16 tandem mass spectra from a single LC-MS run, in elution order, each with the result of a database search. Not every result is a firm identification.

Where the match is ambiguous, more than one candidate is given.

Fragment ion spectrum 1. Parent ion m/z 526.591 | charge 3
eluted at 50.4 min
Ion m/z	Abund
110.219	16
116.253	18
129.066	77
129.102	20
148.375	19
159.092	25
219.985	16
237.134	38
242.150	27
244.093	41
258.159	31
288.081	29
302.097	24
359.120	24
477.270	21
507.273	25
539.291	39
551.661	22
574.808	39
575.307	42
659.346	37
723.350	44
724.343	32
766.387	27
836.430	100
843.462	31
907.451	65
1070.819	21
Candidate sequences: {"AGDDAAGLAISEK[+57.0215]M[+15.9949]R": 0.70, "something else": 0.30}
Neutral mass: 1576.751 Da
Peak assignments: b2 (129.07) | int AGL (242.15) | b3 (244.09) | int GDD (288.08) | int DDA (302.10) | b4 (359.12) | y3 (507.27) | y9^2 (539.29) | y10^2 (574.81) | y10^2 isotope (575.31) | y5-64 (659.35) | y5 (723.35) | y6 (836.43)

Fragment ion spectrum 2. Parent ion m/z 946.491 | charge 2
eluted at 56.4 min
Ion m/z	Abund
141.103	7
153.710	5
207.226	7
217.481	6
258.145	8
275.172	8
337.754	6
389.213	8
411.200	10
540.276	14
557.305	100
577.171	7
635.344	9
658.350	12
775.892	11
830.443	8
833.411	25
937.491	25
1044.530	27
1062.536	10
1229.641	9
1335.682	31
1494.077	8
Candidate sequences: unidentified
Neutral mass: 1890.967 Da

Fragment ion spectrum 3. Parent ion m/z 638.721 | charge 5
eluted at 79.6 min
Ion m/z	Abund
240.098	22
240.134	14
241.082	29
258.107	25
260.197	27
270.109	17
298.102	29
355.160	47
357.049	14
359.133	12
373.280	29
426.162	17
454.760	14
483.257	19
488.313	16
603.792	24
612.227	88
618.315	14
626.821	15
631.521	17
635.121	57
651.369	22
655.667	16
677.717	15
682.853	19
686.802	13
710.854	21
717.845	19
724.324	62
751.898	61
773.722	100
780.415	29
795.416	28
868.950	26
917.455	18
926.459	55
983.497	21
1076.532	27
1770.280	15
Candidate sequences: {"QGEEQGLKPAADLDFSHIQSEKEYDLLK picked at isotope +1": 0.98}
Mods: none
Calculated monoisotopic mass: 3187.5673 Da
Neutral mass: 3188.569 Da (M+1 peak)
Peak assignments: int EQ-18 (240.10) | int PAA (240.13) | int EQ (258.11) | y2 (260.20) | b3-17 (298.10) | int PAAD (355.16) | y3 (373.28) | b4-18 (426.16) | y7^2 (454.76) | y4 (488.31) | b12-18^2 (603.79) | b6-17 (612.23) | y10-17^2 (618.32) | y10^2 (626.82) | parent-17^5 (635.12) | y5 (651.37) | y16^3 (655.67) | b14-18^2 (717.85) | b7-18 (724.32) | y12^2 (751.90) | y20^3 (773.72) | y6 (780.42) | y13^2 (795.42) | y14^2 (868.95) | y15-18^2 (917.46) | y15^2 (926.46) | b20^2 (1076.53)

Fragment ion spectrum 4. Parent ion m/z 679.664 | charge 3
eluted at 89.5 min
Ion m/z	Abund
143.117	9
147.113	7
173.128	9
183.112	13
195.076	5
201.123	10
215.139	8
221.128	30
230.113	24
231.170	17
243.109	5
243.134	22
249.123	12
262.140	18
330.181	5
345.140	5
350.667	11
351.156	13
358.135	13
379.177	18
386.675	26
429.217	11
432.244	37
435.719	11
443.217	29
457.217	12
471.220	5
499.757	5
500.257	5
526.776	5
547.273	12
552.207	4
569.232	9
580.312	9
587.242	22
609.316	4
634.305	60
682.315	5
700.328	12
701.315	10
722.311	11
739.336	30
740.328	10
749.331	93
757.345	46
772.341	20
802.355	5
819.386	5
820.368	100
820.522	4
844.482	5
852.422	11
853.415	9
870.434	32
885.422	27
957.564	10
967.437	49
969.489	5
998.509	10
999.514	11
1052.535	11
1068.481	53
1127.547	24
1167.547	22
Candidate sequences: {"TQDGGQIGIVTFAN[+0.9840]SDGLDK": 0.99}
Mods: deamidation on N14
Calculated monoisotopic mass: 2035.9698 Da
Neutral mass: 2035.970 Da
Peak assignments: y1 (147.11) | int VT-28 (173.13) | int VT-18 (183.11) | int VT (201.12) | int TF-28 (221.13) | b2 (230.11) | int GGQ (243.11) | int TF (249.12) | y2 (262.14) | b3 (345.14) | int QDGG (358.14) | y4 (432.24) | y5 (547.27) | b6-18 (569.23) | b6 (587.24) | y6 (634.31) | b7-18 (682.32) | b7 (700.33) | b8-18 (739.34) | b8-17 (740.33) | y7 (749.33) | b8 (757.35) | y8-18 (802.36) | y8 (820.37) | b9-18 (852.42) | b9 (870.43) | y9 (967.44) | b11-18 (1052.54) | y10 (1068.48) | y11 (1167.55)

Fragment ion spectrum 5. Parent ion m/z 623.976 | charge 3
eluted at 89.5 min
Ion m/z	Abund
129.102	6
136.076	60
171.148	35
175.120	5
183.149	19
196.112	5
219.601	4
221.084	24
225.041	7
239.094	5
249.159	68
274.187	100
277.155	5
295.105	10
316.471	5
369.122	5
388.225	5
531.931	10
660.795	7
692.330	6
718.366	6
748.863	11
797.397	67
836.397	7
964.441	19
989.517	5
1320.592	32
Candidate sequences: {"YIPLQEDGTISLEDVR + a sodium ion in place of a proton (+21.982 Da) (site open)": 0.40, "something else": 0.60}
Neutral mass: 1868.906 Da
Peak assignments: imm Y (136.08) | y1 (175.12) | a2 (249.16) | y2 (274.19) | b2 (277.16) | y14^3 (531.93) | y12^2 (692.33) | y6 (718.37) | y13^2 (748.86) | y14^2 (797.40) | y9 (989.52)

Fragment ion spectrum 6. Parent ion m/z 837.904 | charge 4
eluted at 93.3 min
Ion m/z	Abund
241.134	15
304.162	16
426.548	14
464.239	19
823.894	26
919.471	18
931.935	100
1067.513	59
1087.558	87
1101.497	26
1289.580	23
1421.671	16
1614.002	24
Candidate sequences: {"DSGDTVQVGEIIGTISEGAGESSAPAPTEKTESK picked at isotope +1": 0.60, "something else": 0.40}
Neutral mass: 3347.587 Da (M+1 peak)
Peak assignments: y6^3 (241.13) | y4 (464.24) | y17^2 (823.89) | y8 (919.47) | y19^2 (931.94) | y22^2 (1067.51) | y10 (1087.56) | b11 (1101.50)

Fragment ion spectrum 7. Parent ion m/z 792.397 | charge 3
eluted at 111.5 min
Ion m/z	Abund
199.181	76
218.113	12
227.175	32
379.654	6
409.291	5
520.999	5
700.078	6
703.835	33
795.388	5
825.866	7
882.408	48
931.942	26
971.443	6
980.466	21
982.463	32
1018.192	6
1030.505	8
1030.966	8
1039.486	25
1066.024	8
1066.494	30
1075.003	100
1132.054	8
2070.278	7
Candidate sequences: {"LLANTVIEDYRYEVEEVVAQ, carrying a sodium ion in place of a proton (+21.982 Da) at an undetermined site": 0.90}
Neutral mass: 2374.169 Da
Peak assignments: a2 (199.18) | y2 (218.11) | b2 (227.18) | y11^2 (703.84) | y7 (795.39) | y13^2 (825.87) | y14^2 (882.41) | y15^2 (931.94) | b16^2 (980.47) | y16^2 (982.46) | y17-17^2 (1030.97) | y17^2 (1039.49) | y18-17^2 (1066.49) | y18^2 (1075.00)

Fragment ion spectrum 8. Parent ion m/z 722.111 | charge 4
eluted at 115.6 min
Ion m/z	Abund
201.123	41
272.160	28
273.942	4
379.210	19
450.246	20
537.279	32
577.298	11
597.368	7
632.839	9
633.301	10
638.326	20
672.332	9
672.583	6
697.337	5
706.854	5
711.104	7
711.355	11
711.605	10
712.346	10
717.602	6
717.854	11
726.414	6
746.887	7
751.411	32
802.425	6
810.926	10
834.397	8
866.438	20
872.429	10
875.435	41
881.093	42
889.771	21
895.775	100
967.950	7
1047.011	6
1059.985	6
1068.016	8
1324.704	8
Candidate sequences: {"TVAILEQLTEEQLDREIDLTSAFGR with a calcium ion in place of two protons (+37.947 Da); the site is not settled": 0.90}
Neutral mass: 2884.415 Da
Peak assignments: b2 (201.12) | b3 (272.16) | y3 (379.21) | y4 (450.25) | y5 (537.28) | y11^2 (632.84) | y6 (638.33) | parent-18^4 (717.60) | parent-17^4 (717.85) | y13^2 (746.89) | y7 (751.41) | y14^2 (810.93) | y21^3 (834.40) | y8 (866.44) | y15^2 (875.44) | y23^3 (895.78) | b18^2 (1068.02)

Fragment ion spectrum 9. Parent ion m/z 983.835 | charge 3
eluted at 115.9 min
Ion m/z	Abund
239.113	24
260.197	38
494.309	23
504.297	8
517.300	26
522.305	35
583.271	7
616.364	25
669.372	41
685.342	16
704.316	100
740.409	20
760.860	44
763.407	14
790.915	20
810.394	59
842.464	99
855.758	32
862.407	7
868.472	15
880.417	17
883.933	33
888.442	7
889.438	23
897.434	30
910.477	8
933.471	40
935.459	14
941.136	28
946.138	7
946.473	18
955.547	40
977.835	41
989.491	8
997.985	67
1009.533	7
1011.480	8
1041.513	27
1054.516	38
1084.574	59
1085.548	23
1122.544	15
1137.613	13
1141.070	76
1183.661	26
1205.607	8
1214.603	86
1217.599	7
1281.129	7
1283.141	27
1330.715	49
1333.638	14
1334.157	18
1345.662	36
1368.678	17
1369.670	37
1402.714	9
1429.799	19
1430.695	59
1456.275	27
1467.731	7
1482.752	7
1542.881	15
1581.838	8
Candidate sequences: unidentified
Neutral mass: 2948.483 Da

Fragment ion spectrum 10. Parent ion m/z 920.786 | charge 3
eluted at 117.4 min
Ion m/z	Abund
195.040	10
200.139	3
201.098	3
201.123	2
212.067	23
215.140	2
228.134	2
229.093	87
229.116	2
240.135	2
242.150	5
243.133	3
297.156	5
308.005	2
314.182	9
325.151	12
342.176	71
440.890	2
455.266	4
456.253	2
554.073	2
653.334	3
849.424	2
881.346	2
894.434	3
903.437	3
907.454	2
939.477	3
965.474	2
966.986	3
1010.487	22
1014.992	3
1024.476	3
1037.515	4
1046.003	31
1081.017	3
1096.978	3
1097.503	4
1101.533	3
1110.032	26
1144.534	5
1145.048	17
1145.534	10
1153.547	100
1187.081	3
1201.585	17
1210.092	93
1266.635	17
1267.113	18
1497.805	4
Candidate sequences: {"QVNIVK[+57.0215]NATGC[+57.0215]SAEQAEAALIAC[+57.0215]ER": 0.25, "something else": 0.75}
Neutral mass: 2759.336 Da
Peak assignments: a2 (200.14) | b2 (228.13) | a3 (314.18) | b3-17 (325.15) | b3 (342.18) | b4 (455.27) | y21-18^2 (1144.53) | y21-17^2 (1145.05) | y21^2 (1153.55) | y22-17^2 (1201.59) | y22^2 (1210.09) | y23^2 (1267.11)

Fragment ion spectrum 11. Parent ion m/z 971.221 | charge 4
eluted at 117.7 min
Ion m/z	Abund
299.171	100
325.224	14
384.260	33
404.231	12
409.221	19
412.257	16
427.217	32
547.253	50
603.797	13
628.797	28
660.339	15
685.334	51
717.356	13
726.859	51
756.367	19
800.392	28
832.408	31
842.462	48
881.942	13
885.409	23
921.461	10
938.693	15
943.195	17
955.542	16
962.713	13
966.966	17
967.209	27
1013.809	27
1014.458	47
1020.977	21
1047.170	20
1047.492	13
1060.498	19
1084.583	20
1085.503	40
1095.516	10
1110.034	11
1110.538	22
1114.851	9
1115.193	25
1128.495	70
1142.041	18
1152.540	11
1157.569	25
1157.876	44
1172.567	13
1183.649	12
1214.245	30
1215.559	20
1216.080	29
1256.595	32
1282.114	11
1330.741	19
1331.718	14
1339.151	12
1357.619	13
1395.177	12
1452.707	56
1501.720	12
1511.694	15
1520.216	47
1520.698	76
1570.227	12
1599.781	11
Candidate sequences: {"IQGIGAGFVPDILNTEVYDEIFPVKNEEAFEYAR with a calcium ion in place of two protons (+37.947 Da) (unlocalised)": 0.90}
Neutral mass: 3880.855 Da
Peak assignments: b3 (299.17) | int PVK (325.22) | a4 (384.26) | y3 (409.22) | b4 (412.26) | y10^2 (628.80) | y5 (685.33) | y12^2 (726.86) | y6 (756.37) | y13^2 (800.39) | y7 (885.41) | y15^2 (921.46) | parent-17^4 (966.97) | parent-17^4 isotope (967.21) | y25^3 (1013.81) | y8 (1014.46) | y17^2 (1060.50) | y18^2 (1110.03) | y18^2 isotope (1110.54) | y28^3 (1114.85) | y28^3 isotope (1115.19) | y9 (1128.50) | y32^3 (1214.25) | y20-18^2 (1216.08) | y10 (1256.60) | y21^2 (1282.11) | y23^2 (1395.18) | y12 (1452.71) | y25-17^2 (1511.69) | y25^2 (1520.22) | y13 (1599.78)

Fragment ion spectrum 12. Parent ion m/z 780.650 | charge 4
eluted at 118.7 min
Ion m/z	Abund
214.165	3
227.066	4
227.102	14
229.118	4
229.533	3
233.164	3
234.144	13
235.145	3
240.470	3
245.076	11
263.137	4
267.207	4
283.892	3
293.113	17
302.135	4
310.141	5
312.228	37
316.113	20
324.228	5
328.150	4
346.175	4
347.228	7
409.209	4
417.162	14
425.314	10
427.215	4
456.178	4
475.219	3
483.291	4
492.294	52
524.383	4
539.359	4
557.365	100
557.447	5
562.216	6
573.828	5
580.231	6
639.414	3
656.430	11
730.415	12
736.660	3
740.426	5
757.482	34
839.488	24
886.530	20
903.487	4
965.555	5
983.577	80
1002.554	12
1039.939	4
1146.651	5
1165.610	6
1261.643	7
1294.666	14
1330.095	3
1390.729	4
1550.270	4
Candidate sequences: {"VLVVLDEAYYEYVTAEDYPETVPLLSK picked at isotope +1": 0.98}
Mods: none
Calculated monoisotopic mass: 3117.5686 Da
Neutral mass: 3118.571 Da (M+1 peak)
Peak assignments: int DE-18 (227.07) | int PE (227.10) | int LD (229.12) | y2 (234.14) | int YV-28 (235.15) | int DE (245.08) | int YV (263.14) | int YE (293.11) | int TAE (302.14) | int PET-18 (310.14) | b3 (312.23) | int DEA (316.11) | int PLL (324.23) | int PET (328.15) | y3 (347.23) | int TAED (417.16) | int LVVL (425.31) | int YYE (456.18) | y9-18^2 (483.29) | y9^2 (492.29) | b5 (524.38) | y5-18 (539.36) | y5 (557.37) | y10^2 (573.83) | b6 (639.41) | y6 (656.43) | y7 (757.48) | b8 (839.49) | y8 (886.53) | y9-18 (965.56) | y9 (983.58) | b9 (1002.55) | y10 (1146.65) | b10 (1165.61) | y11 (1261.64) | b11 (1294.67) | y12 (1390.73)

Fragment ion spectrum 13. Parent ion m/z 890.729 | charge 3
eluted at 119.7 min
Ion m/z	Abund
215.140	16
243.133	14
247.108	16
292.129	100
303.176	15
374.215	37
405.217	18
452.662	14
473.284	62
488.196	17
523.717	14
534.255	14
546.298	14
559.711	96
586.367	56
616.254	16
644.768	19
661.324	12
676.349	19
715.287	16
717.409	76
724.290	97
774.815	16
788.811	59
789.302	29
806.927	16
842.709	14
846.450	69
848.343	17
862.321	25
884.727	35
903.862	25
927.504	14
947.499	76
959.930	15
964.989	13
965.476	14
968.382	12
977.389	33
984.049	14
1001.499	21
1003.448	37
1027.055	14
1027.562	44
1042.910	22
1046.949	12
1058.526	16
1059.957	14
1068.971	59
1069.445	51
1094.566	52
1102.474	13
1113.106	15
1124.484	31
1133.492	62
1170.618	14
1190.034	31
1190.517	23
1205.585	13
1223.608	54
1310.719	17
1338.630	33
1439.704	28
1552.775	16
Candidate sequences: {"SGFLEMSNVDLTDEFTEMIVAQR with a calcium ion in place of two protons (+37.947 Da) (unlocalised)": 0.90}
Neutral mass: 2669.165 Da
Peak assignments: int LT (215.14) | int LE (243.13) | b3 (292.13) | y2 (303.18) | y3 (374.22) | b4 (405.22) | y4 (473.28) | b5 (534.26) | y5 (586.37) | y6 (717.41) | y21^3 (842.71) | y7 (846.45) | parent-18^3 (884.73) | y8 (947.50) | y16^2 (959.93) | y17^2 (1003.45) | y18-18^2 (1059.96) | y18^2 (1068.97) | y9 (1094.57) | y19-18^2 (1124.48) | y19^2 (1133.49) | y20^2 (1190.03) | y10 (1223.61) | y11 (1338.63) | y13 (1552.78)

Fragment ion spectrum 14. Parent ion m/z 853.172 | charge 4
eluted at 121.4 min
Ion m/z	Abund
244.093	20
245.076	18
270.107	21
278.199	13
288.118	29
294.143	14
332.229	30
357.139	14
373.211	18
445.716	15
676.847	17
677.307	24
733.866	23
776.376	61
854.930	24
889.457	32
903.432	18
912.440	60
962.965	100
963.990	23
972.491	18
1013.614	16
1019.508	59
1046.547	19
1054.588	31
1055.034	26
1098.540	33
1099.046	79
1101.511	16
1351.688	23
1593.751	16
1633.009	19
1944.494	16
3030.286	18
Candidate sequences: {"ATDLQSIQDEISALTDEIDGISNRTEFN[+0.9840]GKK": 0.85, "ATDLQSIQDEISALTDEIDGISN[+0.9840]RTEFNGKK": 0.05}
Too few site-determining ions to place the modification firmly.
Mods: deamidation on N28
Calculated monoisotopic mass: 3408.6533 Da
Neutral mass: 3408.659 Da
Peak assignments (first sequence): int QD (244.09) | int DE (245.08) | b3-18 (270.11) | b3 (288.12) | y3 (332.23) | int SALT (373.21) | y13^2 (733.87) | y15^2 (854.93) | y16-18^2 (903.43) | y16^2 (912.44) | y17^2 (962.97) | y18^2 (1019.51) | y19^2 (1055.03) | y20^2 (1098.54) | y20^2 isotope (1099.05) | b10 (1101.51) | y12 (1351.69)

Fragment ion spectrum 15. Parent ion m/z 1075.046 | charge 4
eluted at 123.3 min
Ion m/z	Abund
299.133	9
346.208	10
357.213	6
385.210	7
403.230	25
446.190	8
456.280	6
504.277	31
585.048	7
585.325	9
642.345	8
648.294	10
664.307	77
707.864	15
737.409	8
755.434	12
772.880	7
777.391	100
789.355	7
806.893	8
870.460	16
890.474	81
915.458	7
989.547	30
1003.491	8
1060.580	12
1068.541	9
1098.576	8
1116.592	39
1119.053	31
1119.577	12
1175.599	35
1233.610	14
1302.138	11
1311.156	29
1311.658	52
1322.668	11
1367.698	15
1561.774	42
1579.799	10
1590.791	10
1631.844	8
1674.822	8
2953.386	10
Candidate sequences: {"LLTQEGIDFVTNTEIGVDITADELKEQFDAVILC[+57.0215]TGAQK picked at isotope +2": 0.85, "LLTQEGIDFVTN[+0.9840]TEIGVDITADELKEQFDAVILC[+57.0215]TGAQK picked at isotope +1": 0.10}
Either deamidation, or the instrument picked a heavier isotope.
Mods: carbamidomethylation on C34
Calculated monoisotopic mass: 4294.1567 Da
Neutral mass: 4296.155 Da (M+2 peak)
Peak assignments (first sequence): y3 (346.21) | int IGVD (385.21) | y4 (403.23) | int TNTE (446.19) | b4 (456.28) | y5 (504.28) | b5 (585.33) | b6 (642.35) | y6 (664.31) | b7 (755.43) | y7 (777.39) | b8 (870.46) | y8 (890.47) | y9 (989.55) | y10 (1060.58) | y19^2 (1068.54) | b10-18 (1098.58) | b10 (1116.59) | y20^2 (1119.05) | y11 (1175.60) | y24^2 (1311.16) | y24^2 isotope (1311.66) | y12 (1322.67) | y25^2 (1367.70) | b14 (1561.77)

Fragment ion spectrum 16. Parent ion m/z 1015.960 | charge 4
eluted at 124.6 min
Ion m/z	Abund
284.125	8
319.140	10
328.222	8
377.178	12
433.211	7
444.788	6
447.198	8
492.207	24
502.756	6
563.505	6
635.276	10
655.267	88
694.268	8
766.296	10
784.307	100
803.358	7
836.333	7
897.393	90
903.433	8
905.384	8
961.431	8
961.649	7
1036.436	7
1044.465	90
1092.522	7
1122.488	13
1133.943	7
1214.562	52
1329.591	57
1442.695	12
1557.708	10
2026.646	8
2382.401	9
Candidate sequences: {"GNFQSTWTAEGGYDAAAETIFDGLNLDGLFLEYDDSR picked at isotope +2": 0.65, "GNFQSTWTAEGGYDAAAETIFDGLN[+0.9840]LDGLFLEYDDSR picked at isotope +1": 0.20}
Either deamidation, or the instrument picked a heavier isotope.
Neutral mass: 4059.811 Da (M+2 peak)
Peak assignments (first sequence): b3 (319.14) | y3 (377.18) | int IFDG (433.21) | b4 (447.20) | y4 (492.21) | b6 (635.28) | y5 (655.27) | y6-18 (766.30) | y6 (784.31) | y7 (897.39) | b8-17 (905.38) | y8 (1044.47) | b10 (1122.49) | y10 (1214.56) | y11 (1329.59) | y12 (1442.70)

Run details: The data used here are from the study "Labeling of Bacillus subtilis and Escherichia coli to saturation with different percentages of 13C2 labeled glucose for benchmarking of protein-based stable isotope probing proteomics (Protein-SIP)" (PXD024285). Species listed for the study: Escherichia coli and Bacillus subtilis subsp. subtilis 6051-HGW. Recorded for this sample: strain: ATCC 6051; material: cells; medium: Bacillus minimal medium with glucose; treatment: glucose-2-13C labeling; dose: 0% 13C2 glucose (natural abundance). The proteins had been digested by trypsin. Run on Q Exactive Plus, fragmented with HCD.